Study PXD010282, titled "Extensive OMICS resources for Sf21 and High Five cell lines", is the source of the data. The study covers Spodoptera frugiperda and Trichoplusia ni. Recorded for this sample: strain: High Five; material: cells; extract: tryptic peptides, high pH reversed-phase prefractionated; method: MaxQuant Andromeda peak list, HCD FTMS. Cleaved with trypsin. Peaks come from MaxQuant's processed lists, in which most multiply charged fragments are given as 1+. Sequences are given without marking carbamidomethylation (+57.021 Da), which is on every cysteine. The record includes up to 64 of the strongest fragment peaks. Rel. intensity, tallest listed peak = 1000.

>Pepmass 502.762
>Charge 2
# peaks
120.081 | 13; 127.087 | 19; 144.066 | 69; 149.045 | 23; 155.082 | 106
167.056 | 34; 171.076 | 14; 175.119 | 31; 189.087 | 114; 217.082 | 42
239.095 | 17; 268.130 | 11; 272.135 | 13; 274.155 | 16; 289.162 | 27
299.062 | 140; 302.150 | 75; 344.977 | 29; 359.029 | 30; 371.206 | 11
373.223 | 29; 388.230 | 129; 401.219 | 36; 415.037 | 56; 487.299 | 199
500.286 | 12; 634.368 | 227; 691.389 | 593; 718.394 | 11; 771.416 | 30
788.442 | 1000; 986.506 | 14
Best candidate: DTPGFVVNR
Assignment confidence: almost certain
Formula: C44H69N13O14
Monoisotopic mass: 1003.5087 Da
Matched intensity: 85%
Bond coverage: 7 of 8
Measured neutral mass: 1003.509 Da
Order not fixed by the main ion series: D1-T2
Fragment ions:
  120.081 F immonium
  127.087 int PG-CO
  155.082 int PG
  175.119 y1
  189.087 a2
  217.082 b2
  272.135 y2-NH3
  289.162 y2
  302.150 int PGF
  371.206 y3-NH3
  388.230 y3
  401.219 int PGFV
  487.299 y4
  500.286 int PGFVV
  634.368 y5
  691.389 y6
  771.416 y7-NH3
  788.442 y7